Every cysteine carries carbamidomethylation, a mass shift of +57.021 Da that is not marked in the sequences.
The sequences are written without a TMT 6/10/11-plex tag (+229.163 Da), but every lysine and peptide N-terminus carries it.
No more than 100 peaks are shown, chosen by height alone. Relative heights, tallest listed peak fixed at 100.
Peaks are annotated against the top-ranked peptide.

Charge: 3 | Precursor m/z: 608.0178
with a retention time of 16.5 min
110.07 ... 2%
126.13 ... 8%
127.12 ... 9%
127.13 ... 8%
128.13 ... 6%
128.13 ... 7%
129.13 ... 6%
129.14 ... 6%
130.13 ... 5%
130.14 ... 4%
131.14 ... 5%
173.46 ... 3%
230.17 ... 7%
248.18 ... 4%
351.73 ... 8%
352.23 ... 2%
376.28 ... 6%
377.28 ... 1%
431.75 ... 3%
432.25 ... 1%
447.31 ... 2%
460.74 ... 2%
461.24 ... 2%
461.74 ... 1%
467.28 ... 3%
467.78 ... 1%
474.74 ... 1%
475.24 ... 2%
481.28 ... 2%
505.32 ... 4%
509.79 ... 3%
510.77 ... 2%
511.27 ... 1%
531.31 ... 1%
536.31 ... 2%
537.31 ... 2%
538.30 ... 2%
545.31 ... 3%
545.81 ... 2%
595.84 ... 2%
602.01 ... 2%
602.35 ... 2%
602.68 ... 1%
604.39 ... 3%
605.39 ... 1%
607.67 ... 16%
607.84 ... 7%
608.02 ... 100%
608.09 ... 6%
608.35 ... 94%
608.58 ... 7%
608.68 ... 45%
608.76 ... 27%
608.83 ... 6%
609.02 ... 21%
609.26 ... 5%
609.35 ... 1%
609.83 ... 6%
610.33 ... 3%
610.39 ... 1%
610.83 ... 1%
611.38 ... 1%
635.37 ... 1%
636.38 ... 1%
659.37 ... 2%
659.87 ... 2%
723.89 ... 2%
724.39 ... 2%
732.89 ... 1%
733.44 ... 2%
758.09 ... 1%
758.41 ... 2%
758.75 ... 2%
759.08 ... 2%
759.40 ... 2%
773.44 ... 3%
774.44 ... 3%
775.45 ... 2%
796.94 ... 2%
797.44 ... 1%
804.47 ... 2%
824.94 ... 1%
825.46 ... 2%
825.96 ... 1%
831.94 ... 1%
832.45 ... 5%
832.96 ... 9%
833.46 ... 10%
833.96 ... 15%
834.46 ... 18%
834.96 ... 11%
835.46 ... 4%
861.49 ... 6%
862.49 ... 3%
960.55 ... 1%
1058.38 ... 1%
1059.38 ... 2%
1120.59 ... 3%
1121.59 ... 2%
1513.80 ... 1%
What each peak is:
ion	m/z
y1	376.28
y2	505.32
y3	604.39
y5	804.47
y6	861.49
y7	960.55
y8	1120.59
b2^2	351.73
b3^2	431.75
b4^2	481.28
b5^2	509.79
b6^2	545.31
b7^2	609.83
b8^2	659.37
b9^2	723.89
b6-H2O^2	536.31
prec-H2O^3	602.01
prec^3	608.02
tag ion	230.17
tag reporter	126.13
tag reporter	127.12
tag reporter	127.13
tag reporter	128.13
tag reporter	128.13
tag reporter	129.13
tag reporter	129.14
tag reporter	130.13
tag reporter	130.14
tag reporter	131.14
b2^2 isotope	352.23
y1 isotope	377.28
b3^2 isotope	432.25
b6^2 isotope	545.81
prec-H2O^3 isotope	602.35
prec-H2O^3 2nd isotope	602.68
y3 isotope	605.39
prec^3 isotope	608.35
prec^3 2nd isotope	608.68
prec^3 3rd isotope	609.02
b7^2 isotope	610.33
b7^2 2nd isotope	610.83
b8^2 isotope	659.87
b9^2 isotope	724.39
y6 isotope	862.49
y8 isotope	1121.59
Possible sequences:
  KDCVGAEVEK, firm, 99%
Precursor error: +2.2 ppm
Matched intensity: 65%
Bond coverage: 8 of 9
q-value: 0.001
From protein: Phosphoglycerate kinase 2 (PGK2, P07205)
Taxon: Homo sapiens
Precursor neutral mass: 1821.032 Da
Peptide ends: one end was not made by the enzyme
Order not fixed by the main ion series: K1-D2

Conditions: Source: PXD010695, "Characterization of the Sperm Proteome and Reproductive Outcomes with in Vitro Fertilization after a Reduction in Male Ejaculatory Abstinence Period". The sample derives from Homo sapiens. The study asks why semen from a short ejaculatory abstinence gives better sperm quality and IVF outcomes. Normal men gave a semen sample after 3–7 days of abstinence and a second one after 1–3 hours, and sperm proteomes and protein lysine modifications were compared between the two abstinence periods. Sample details: material: sperm from semen; clinical group: normal. Protease used: trypsin. The instrument in this experiment was Orbitrap Fusion; ions were fragmented by HCD.